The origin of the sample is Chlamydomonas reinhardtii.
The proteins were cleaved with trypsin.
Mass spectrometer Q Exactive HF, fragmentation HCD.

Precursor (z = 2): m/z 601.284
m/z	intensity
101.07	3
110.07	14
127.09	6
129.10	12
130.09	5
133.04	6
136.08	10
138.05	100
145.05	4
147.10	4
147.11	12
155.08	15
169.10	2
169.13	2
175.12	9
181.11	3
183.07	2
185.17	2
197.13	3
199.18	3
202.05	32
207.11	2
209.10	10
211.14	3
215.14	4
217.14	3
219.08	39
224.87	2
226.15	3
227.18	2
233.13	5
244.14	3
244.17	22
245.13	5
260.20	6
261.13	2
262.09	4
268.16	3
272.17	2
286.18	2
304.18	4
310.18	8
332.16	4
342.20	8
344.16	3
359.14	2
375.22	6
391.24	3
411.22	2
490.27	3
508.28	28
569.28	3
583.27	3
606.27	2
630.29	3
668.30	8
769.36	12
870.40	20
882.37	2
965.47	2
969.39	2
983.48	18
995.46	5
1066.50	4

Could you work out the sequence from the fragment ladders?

Neutral precursor mass: 1200.553 Da, from m/z 601.284 at charge 2+.

y series from the C-terminal end, starting value H2O + H+ (19.018):
y1 147.11: +128.09 = K
y2 310.18: +163.07 = Y
y3 411.22: +101.04 = T
y4 508.28: +97.06 = P
y5 668.30: +160.02 = C(+57.02)
y6 769.36: +101.06 = T
y7 870.40: +101.04 = T
y8 983.48: +113.08 = L/I
Gap from the last y ion to MH+: 218.08 = a gap (could be A + M(+15.99), or M + S, in either order)

b fragments, read from the N-terminus, starting with one proton (1.007):
b2 219.08: +218.07 = a gap (could be A + M(+15.99), or M + S, in either order)
b3 332.16: +113.08 = L/I

Sequence with mass gaps: <218.07>LTTC(cam)PTYK. Any L could be I.

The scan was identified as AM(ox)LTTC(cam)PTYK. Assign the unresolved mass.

218.07: AM(ox), 218.073 by calculation
Its calculated mass is 1200.552 Da, and the precursor gives 1200.553.

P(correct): 99%
Explained peaks: 129.10 y1-H2O | 130.09 y1-NH3 | 133.04 immonium C(cam) | 136.08 immonium Y | 147.11 y1 | 155.08 b2-CH4SO | 219.08 b2 | 268.16 b3-CH4SO | 310.18 y2 | 332.16 b3 | 359.14 int. TC(cam)P | 411.22 y3 | 490.27 y4-H2O | 508.28 y4 | 569.28 parent-CH4SO(2+) | 630.29 b6-CH4SO | 668.30 y5 | 769.36 y6 | 870.40 y7 | 965.47 y8-H2O | 983.48 y8